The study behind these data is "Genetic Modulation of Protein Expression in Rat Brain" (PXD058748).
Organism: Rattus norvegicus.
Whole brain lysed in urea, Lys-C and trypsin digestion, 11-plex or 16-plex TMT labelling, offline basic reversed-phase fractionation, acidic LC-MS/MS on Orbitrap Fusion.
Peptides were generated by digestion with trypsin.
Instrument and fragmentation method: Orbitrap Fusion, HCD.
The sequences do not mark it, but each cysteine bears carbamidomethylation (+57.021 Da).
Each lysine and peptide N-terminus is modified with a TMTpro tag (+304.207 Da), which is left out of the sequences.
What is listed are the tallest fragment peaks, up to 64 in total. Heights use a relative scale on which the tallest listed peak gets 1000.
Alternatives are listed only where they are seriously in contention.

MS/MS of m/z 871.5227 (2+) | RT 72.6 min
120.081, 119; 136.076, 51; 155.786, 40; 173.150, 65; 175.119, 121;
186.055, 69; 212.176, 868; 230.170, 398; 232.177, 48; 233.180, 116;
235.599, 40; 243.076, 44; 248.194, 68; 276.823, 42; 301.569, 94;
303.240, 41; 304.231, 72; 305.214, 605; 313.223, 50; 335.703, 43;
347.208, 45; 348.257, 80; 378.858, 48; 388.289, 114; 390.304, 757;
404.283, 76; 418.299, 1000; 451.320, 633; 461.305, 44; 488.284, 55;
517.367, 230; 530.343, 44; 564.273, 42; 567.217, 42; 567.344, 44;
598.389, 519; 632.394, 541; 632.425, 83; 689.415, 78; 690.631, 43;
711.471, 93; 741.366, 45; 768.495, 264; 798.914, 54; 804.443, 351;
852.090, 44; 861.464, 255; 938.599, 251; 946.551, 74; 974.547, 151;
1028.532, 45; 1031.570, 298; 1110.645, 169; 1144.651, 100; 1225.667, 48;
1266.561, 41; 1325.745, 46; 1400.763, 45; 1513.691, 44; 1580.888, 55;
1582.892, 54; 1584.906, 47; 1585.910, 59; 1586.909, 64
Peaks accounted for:
120.081 imm. F
305.214 whole tag
390.304 a1
418.299 b1
451.320 y1
517.367 b2
598.389 y2
632.394 b3
689.415 b4
711.471 y3
768.495 y4
804.443 b5
861.464 b6
938.599 y6
946.551 a7
974.547 b7
1031.570 b8
1110.645 y8
1144.651 b9
1225.667 y9
First choice: IVDGDGLGIFK (prob. 99%)
Formula: C68[13C]14H134N14[15N]4O22
Precursor mass error: +2.1 ppm
Explained intensity: 64%
Cleavages seen: 10 of 10
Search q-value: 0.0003
Protein: Cadherin-7 (Cdh7, Q5DWV2)
Location: 301-311
Protein's organism: Rattus norvegicus
Order not shown by the fragments: none